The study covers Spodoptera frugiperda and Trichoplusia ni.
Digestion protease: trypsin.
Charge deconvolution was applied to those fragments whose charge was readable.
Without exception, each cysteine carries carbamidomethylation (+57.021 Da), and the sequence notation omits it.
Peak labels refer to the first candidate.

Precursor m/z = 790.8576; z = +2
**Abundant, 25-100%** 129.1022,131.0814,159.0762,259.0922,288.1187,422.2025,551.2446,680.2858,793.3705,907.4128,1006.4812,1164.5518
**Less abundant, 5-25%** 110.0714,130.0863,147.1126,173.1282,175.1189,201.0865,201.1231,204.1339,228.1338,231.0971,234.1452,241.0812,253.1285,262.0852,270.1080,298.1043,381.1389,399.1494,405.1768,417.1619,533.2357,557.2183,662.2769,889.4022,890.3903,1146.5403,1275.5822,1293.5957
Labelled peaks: 147.1126: y1+ +K, 204.1339: y2+ +G, 422.2025: y3+ +W(diox), 551.2446: y4+ +E, 680.2858: y5+ +E, 793.3705: y6+ +L, 907.4128: y7+ +N, 1006.4812: y8+ +V, 1164.5518: y10+ +GT, 1293.5957: y11+ +E, 159.0762: b2+ +SA, 288.1187: b3+ +E, 417.1619: b4+ +E, 129.1022: y1-H2O+, 130.0863: y1-NH3+, 405.1768: y3-NH3+, 533.2357: y4-H2O+, 662.2769: y5-H2O+, 889.4022: y7-H2O+, 890.3903: y7-NH3+, 1146.5403: y10-H2O+, 1275.5822: y11-H2O+, 270.1080: b3-H2O+, 399.1494: b4-H2O+, 557.2183: b6-H2O+, 131.0814: a2+, 173.1282: internal-TV-CO, 201.0865: internal-AE, 201.1231: internal-TV, 228.1338: internal-NL, 231.0971: internal-EE-CO, 241.0812: internal-EE-H2O, 259.0922: internal-EE
Sequences that fit:
* SAEEGTVNLEEW(diox)GK (90%)
Modifications: dioxidation on W12
Chemical formula: C66H101N17O28
Monoisotopic mass: 1579.7002 Da
Precursor error: +0.3 ppm
Backbone bonds with an ion: 11 of 13
Protein: dynamin GTPase (LOC118263432, A0A9R0EG56)
Location: 79-92
Observed mass: 1579.701 Da